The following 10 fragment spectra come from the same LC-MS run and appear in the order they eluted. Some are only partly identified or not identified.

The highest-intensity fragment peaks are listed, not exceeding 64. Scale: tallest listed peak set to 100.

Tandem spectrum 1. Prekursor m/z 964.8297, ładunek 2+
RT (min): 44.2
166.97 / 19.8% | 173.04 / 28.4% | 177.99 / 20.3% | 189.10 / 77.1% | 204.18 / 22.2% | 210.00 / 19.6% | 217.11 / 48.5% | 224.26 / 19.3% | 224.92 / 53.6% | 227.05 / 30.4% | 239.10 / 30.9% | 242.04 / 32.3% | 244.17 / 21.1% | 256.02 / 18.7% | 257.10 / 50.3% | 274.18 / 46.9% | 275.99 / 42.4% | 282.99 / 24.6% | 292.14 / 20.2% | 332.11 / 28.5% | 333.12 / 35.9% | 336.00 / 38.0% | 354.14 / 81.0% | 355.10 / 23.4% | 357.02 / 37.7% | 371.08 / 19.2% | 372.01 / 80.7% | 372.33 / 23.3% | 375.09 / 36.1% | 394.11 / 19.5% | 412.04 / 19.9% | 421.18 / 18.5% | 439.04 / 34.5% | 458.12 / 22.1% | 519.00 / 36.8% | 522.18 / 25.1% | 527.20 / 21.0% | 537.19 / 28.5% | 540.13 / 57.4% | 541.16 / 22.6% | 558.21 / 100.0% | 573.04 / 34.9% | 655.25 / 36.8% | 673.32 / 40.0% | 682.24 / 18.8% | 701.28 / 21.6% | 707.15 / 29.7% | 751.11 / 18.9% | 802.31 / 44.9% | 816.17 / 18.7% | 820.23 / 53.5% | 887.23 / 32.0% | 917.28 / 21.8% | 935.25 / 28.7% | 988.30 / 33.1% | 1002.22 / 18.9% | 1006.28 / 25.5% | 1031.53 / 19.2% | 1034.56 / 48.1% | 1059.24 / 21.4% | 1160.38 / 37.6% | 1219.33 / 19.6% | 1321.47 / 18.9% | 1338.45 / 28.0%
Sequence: SEDGSDC[+57.0215]GDADFDWDHT
Certainty: 99%
PTMs: carbamidomethylation on C7
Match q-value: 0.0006
Peaks accounted for:
189.10  a2
217.11  b2
257.10  y2
332.11  b3
371.08  b4-H2O
372.01  y3
458.12  b5-H2O
558.21  y4
573.04  b6-H2O
673.32  y5
751.11  b7
820.23  y6
917.28  y7-H2O
935.25  y7
1006.28  y8
1338.45  y11

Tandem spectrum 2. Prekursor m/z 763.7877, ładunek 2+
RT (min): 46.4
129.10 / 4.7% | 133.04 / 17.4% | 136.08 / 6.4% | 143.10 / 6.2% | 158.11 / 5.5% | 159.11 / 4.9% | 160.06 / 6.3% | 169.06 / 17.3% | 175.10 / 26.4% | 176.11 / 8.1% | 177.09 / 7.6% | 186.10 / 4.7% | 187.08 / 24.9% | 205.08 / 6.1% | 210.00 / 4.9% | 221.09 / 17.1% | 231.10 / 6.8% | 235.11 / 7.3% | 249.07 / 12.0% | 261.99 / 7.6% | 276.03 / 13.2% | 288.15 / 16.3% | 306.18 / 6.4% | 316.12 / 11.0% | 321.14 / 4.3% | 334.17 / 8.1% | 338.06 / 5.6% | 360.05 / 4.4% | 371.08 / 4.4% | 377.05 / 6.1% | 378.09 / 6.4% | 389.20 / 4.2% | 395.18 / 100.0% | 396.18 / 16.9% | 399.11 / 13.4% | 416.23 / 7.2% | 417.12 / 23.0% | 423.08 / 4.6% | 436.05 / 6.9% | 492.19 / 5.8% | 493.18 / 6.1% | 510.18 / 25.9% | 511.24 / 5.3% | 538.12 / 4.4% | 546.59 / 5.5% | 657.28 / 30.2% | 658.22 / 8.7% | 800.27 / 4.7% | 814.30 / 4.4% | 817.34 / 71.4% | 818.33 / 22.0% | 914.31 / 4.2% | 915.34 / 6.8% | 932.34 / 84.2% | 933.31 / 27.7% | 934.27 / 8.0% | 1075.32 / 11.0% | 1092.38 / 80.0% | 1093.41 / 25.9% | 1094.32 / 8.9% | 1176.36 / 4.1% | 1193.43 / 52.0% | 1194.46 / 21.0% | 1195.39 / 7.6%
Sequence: EGFTC[+57.0215]DC[+57.0215]FDGYR
Certainty: 99%
PTMs: carbamidomethylation on C5 and carbamidomethylation on C7
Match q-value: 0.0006
Peaks accounted for:
136.08  Y immonium
158.11  y1-NH3
169.06  b2-H2O
175.10  y1
187.08  b2
306.18  a3
316.12  b3-H2O
321.14  y2-NH3
334.17  b3
338.06  y2
378.09  y3-NH3
395.18  y3
396.18  y3 iso1
417.12  b4-H2O
492.19  y4-H2O
493.18  y4-NH3
510.18  y4
511.24  y4 iso1
546.59  y8^2
657.28  y5
658.22  y5 iso1
800.27  y6-NH3
817.34  y6
818.33  y6 iso1
914.31  y7-H2O
915.34  y7-NH3
932.34  y7
933.31  y7 iso1
1075.32  y8-NH3
1092.38  y8
1093.41  y8 iso1
1176.36  y9-NH3
1193.43  y9
1194.46  y9 iso1

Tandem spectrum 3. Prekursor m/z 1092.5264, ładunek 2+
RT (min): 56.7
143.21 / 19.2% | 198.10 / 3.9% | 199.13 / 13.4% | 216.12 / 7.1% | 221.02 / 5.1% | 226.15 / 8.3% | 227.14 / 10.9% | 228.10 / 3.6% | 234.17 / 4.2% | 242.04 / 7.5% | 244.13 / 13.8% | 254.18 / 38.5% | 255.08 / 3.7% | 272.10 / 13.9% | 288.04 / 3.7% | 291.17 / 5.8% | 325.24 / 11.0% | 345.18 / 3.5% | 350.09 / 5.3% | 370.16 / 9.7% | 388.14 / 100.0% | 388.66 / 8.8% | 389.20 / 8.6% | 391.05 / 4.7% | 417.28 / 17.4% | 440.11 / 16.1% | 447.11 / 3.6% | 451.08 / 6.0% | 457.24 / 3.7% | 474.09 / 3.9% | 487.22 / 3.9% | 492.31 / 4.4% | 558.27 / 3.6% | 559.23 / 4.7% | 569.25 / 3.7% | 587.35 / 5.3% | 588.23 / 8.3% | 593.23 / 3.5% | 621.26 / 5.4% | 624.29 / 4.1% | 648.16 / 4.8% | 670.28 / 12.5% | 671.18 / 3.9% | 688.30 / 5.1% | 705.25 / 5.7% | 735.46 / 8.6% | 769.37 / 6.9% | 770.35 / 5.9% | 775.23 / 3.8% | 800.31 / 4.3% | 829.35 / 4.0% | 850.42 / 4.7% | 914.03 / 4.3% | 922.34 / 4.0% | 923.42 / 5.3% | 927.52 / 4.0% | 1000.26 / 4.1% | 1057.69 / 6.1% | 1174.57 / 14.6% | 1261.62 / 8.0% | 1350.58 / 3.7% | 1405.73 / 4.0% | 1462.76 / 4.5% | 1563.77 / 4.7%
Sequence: [+57.0215]-ITYGETGGSSPVQDFTVPGSK
Certainty: 70%
Peaks accounted for:
143.21  a1
216.12  y2-H2O
234.17  y2
244.13  a2
254.18  b2-H2O
272.10  b2
291.17  y3
370.16  y4-H2O
388.14  y4
417.28  b3-H2O
474.09  b4-H2O
487.22  y5
492.31  b4
588.23  y6
593.23  a5
621.26  b5
705.25  b6-NH3
735.46  y7
850.42  y8
923.42  b9
1174.57  y11
1261.62  y12
1405.73  y14
1462.76  y15
1563.77  y16

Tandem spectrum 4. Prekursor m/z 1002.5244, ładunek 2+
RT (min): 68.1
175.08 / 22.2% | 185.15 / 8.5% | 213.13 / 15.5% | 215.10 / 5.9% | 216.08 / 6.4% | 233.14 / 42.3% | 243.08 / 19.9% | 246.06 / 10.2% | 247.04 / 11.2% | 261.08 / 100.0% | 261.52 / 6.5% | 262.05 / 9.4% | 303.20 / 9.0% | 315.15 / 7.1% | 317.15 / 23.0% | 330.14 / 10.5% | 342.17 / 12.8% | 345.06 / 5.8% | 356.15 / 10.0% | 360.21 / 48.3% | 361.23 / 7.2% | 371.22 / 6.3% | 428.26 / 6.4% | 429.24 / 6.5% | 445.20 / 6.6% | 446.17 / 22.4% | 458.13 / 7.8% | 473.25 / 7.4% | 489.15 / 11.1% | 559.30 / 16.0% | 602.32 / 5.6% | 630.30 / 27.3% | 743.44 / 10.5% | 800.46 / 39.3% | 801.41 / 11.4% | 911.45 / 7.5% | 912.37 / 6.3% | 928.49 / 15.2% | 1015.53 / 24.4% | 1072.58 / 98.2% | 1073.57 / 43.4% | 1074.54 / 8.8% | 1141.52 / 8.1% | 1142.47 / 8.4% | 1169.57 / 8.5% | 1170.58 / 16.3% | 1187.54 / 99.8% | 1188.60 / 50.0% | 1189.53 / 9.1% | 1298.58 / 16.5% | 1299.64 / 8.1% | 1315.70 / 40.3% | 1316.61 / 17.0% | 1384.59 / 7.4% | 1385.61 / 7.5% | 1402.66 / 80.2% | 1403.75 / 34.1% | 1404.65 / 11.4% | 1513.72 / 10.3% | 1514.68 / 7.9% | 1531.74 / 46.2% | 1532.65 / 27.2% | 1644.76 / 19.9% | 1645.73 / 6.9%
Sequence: LFVLESQN[+0.9840]GSQGLALEAAR
Certainty: 95%
PTMs: deamidation on N8
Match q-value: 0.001
Peaks accounted for:
175.08  y1
233.14  a2
243.08  b2-H2O
246.06  y2
261.08  b2
317.15  y3
342.17  b3-H2O
360.21  b3
361.23  b3 iso1
428.26  y4-H2O
429.24  y4-NH3
445.20  a4
446.17  y4
473.25  b4
559.30  y5
602.32  b5
630.30  y6
743.44  y7
800.46  y8
801.41  y8 iso1
911.45  y9-NH3
928.49  y9
1015.53  y10
1072.58  y11
1073.57  y11 iso1
1169.57  y12-H2O
1170.58  y12-NH3
1187.54  y12
1188.60  y12 iso1
1298.58  y13-NH3
1299.64  y13-NH3 iso1
1315.70  y13
1316.61  y13 iso1
1384.59  y14-H2O
1385.61  y14-NH3
1402.66  y14
1403.75  y14 iso1
1513.72  y15-H2O
1531.74  y15
1532.65  y15 iso1
1644.76  y16
1645.73  y16 iso1

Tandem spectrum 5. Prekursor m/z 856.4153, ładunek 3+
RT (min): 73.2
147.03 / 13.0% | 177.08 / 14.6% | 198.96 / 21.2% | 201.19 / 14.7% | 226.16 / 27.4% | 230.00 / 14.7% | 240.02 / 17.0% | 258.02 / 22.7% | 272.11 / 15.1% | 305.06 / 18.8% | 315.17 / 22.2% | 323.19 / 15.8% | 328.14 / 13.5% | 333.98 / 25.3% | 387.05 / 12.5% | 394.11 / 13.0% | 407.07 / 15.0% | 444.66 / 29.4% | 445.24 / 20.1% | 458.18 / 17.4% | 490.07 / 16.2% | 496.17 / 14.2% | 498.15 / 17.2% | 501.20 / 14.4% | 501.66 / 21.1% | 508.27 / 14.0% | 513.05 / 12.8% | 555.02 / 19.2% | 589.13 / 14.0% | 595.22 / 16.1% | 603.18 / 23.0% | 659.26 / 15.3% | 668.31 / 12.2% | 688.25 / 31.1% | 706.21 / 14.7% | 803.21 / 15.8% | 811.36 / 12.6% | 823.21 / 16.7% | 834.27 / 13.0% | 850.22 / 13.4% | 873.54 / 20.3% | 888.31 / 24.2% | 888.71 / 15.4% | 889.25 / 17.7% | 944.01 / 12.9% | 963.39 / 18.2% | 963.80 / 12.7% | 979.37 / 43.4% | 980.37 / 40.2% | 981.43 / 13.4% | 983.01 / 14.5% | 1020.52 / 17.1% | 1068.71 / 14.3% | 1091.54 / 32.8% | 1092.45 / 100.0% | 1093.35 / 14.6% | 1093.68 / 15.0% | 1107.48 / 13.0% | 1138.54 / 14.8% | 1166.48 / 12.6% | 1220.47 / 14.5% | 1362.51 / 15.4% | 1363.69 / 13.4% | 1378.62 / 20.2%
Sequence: [+57.0215]-HPDPTTLC[+57.0215]LIAAEAGLSEEETQK
Certainty: 45%
Next best: H[+57.0215]PDPTTLC[+57.0215]LIAAEAGLSEEETQK [25%]
Peaks accounted for for the first candidate:
147.03  y1
407.07  b3
490.07  b8^2
603.18  b10^2
688.25  b6-H2O
706.21  b6
963.39  y8
979.37  b8
1020.52  y9
1091.54  y10
1092.45  b9
1093.35  b9 iso1
1138.54  y21^2
1220.47  y11
1362.51  y13
1363.69  y13 iso1

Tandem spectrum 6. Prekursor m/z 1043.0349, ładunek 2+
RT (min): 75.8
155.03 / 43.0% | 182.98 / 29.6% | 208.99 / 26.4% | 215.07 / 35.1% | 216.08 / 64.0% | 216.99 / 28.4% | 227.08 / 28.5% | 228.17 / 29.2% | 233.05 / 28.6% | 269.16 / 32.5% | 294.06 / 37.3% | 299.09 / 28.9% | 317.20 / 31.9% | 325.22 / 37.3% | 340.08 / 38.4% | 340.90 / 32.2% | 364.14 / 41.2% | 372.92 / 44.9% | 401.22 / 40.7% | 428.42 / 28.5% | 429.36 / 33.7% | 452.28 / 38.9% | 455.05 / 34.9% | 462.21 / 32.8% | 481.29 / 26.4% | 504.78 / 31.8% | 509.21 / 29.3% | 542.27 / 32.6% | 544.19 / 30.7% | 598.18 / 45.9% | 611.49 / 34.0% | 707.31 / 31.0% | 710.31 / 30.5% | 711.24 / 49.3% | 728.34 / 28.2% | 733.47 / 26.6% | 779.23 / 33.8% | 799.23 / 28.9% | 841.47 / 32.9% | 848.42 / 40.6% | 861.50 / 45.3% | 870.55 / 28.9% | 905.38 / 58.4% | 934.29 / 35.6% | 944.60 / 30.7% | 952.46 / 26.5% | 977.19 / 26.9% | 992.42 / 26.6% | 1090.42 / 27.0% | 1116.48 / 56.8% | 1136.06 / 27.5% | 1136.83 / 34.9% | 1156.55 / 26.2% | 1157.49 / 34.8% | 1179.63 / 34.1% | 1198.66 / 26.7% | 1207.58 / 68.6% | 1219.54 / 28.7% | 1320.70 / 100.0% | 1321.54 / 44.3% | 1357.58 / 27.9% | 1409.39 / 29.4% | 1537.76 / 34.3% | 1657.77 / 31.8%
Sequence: NTDAAAALLASHAIQGTLSYP
Certainty: 90%
PTMs: none
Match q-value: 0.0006
Peaks accounted for:
216.08  b2
544.19  b6
598.18  b7-NH3
710.31  b8-H2O
711.24  b8-NH3
728.34  b8
841.47  b9
977.19  y20-H2O^2 or b20-NH3^2
1156.55  y11-NH3
1207.58  b13
1320.70  b14
1321.54  b14 iso1
1357.58  y13

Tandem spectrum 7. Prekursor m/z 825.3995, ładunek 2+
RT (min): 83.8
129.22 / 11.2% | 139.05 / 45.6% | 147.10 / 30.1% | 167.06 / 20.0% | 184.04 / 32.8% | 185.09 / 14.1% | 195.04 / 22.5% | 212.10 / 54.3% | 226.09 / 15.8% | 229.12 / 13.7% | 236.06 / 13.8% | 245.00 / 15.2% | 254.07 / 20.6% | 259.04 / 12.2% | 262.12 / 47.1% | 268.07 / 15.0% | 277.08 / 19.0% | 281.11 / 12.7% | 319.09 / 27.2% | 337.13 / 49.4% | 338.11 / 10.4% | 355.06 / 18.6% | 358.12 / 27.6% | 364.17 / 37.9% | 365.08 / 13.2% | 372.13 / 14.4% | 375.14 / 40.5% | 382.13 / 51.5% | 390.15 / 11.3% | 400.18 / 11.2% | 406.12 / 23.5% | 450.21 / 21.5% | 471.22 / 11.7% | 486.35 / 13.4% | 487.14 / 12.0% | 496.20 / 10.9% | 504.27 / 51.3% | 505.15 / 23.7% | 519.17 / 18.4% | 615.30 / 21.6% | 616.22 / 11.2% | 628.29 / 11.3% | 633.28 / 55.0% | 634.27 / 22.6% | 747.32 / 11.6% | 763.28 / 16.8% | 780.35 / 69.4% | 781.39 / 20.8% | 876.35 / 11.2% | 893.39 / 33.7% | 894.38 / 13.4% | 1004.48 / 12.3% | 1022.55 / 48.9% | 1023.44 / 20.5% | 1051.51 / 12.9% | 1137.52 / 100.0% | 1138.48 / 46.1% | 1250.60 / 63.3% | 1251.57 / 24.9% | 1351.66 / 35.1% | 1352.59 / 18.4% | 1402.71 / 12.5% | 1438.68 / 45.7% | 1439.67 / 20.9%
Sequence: [+57.0215]-GPSTLDELFEELDK
Certainty: 40%
Peaks accounted for:
147.10  y1
184.04  a2
195.04  b2-NH3
212.10  b2
262.12  y2
281.11  b3-H2O
358.12  y3-NH3
372.13  a4
375.14  y3
382.13  b4-H2O
400.18  b4
496.20  b5-NH3
504.27  y4
615.30  y5-H2O
616.22  y5-H2O iso1
628.29  b6
633.28  y5
634.27  y5 iso1
763.28  y6-NH3
780.35  y6
781.39  y6 iso1
893.39  y7
894.38  y7 iso1
1004.48  y8-H2O
1022.55  y8
1023.44  y8 iso1
1137.52  y9
1138.48  y9 iso1
1250.60  y10
1251.57  y10 iso1
1351.66  y11
1352.59  y11 iso1
1438.68  y12
1439.67  y12 iso1

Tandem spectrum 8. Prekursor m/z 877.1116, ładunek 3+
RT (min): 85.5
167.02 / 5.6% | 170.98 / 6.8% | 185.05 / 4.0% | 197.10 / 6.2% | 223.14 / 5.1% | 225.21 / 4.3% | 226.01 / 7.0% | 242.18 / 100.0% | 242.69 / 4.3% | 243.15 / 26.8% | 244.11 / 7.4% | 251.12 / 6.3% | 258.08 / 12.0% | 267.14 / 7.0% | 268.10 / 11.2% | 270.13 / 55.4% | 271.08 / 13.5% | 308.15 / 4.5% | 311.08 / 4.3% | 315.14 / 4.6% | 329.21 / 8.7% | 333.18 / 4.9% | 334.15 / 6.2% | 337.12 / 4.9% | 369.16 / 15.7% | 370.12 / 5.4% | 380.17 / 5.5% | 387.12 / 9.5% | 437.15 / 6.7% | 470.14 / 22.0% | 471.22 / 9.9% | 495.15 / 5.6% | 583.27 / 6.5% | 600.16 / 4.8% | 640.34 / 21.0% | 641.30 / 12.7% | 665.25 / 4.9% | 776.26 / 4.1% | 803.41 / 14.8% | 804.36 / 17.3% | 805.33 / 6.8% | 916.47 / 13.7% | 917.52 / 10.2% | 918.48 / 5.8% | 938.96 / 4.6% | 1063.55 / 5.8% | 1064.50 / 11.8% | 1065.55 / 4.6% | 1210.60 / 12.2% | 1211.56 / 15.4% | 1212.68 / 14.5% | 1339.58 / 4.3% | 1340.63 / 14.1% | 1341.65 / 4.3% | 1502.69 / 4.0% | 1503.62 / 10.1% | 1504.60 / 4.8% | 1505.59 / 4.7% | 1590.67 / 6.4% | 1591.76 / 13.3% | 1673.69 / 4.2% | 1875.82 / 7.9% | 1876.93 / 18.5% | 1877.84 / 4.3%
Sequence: [+57.0215]-VLVSGLEPSTSYEFFLYGLHEGK
Certainty: 75%
Peaks accounted for:
167.02  y3^2
242.18  a2
270.13  b2
315.14  y3-H2O
333.18  y3
369.16  b3
370.12  b3 iso1
470.14  y4
583.27  y5
640.34  y6
803.41  y7
916.47  y8
917.52  y8 iso1
1063.55  y9
1210.60  y10
1339.58  y11
1502.69  y12

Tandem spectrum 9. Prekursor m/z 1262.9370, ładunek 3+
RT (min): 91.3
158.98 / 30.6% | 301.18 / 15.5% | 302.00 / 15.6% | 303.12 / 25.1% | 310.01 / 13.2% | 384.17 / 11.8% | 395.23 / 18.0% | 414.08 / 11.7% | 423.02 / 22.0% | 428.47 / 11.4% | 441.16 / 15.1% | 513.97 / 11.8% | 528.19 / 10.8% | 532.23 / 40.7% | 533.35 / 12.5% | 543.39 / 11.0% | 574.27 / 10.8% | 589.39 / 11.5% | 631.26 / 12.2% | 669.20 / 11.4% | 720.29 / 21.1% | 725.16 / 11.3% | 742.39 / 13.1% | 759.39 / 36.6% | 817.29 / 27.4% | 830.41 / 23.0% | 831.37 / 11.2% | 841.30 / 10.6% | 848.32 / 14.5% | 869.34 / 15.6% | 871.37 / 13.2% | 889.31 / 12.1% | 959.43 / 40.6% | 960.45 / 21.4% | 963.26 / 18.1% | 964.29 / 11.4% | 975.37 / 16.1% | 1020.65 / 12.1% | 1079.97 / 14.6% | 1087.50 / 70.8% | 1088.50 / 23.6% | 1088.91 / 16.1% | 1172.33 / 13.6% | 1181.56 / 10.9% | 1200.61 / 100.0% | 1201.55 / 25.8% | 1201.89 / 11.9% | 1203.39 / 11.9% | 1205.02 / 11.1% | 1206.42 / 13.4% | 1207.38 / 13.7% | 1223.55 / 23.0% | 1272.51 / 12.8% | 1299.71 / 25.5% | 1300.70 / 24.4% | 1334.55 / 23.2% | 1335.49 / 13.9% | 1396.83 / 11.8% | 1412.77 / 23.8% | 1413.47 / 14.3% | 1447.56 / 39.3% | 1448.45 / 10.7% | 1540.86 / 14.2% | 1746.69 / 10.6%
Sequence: [+57.0215]-APGNYC[+57.0215]QDGWQLWIQDGEAQLVIQEAQVTQAGR
Certainty: 50%
Peaks accounted for:
158.98  W immonium
303.12  y3
414.08  y4-NH3
532.23  y5
533.35  y5 iso1
631.26  y6
720.29  b6
742.39  y7-NH3
759.39  y7
817.29  b13^2
830.41  y8
831.37  y8 iso1
848.32  b7
871.37  y16^2
959.43  y9
960.45  y9 iso1
963.26  b8
964.29  b8 iso1
1087.50  y10
1088.91  b18^2
1200.61  y11
1201.55  y11 iso1
1206.42  b10
1299.71  y12
1300.70  y12 iso1
1334.55  b11
1335.49  b11 iso1
1412.77  y13
1447.56  b12
1448.45  b12 iso1
1540.86  y14
1746.69  b14

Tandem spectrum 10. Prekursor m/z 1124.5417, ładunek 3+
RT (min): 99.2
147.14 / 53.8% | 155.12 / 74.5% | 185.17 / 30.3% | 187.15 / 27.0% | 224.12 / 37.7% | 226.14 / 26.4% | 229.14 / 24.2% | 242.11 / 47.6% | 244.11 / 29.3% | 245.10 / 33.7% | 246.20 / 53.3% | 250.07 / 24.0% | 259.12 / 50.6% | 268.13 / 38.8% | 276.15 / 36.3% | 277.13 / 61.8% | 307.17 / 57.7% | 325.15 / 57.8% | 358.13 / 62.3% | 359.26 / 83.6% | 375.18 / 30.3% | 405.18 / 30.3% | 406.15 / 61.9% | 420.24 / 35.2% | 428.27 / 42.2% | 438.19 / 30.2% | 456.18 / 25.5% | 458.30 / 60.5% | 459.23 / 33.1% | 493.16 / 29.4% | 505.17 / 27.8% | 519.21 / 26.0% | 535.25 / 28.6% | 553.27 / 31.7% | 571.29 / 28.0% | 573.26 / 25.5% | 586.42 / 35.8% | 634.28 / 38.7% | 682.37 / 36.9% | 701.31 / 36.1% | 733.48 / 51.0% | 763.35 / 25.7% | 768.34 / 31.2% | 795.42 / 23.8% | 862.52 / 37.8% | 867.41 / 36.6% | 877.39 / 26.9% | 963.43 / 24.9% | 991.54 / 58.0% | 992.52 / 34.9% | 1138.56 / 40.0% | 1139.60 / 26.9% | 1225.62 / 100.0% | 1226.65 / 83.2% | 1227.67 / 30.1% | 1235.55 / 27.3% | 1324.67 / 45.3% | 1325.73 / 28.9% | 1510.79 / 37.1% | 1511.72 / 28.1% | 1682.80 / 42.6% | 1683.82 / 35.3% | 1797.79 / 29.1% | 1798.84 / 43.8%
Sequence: GPSTLDELFEELDKN[+0.9840]GDGEVSFEEFQVLVK
Certainty: 80%
Peaks accounted for:
147.14  y1
155.12  b2
224.12  b3-H2O
229.14  y2-NH3
242.11  b3
246.20  y2
325.15  b4-H2O
359.26  y3
438.19  b5-H2O
456.18  b5
458.30  y4
553.27  b6-H2O
571.29  b6
586.42  y5
733.48  y6
795.42  b8-H2O
862.52  y7
963.43  y17^2
991.54  y8
992.52  y8 iso1
1138.56  y9
1139.60  y9 iso1
1225.62  y10
1226.65  y10 iso1
1324.67  y11
1325.73  y11 iso1
1510.79  y13
1511.72  y13 iso1
1682.80  y15
1683.82  y15 iso1
1797.79  y16

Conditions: The protease used was trypsin. Which fragmentation method? HCD. Low-resolution MS/MS; allow 0.5 m/z on fragment masses.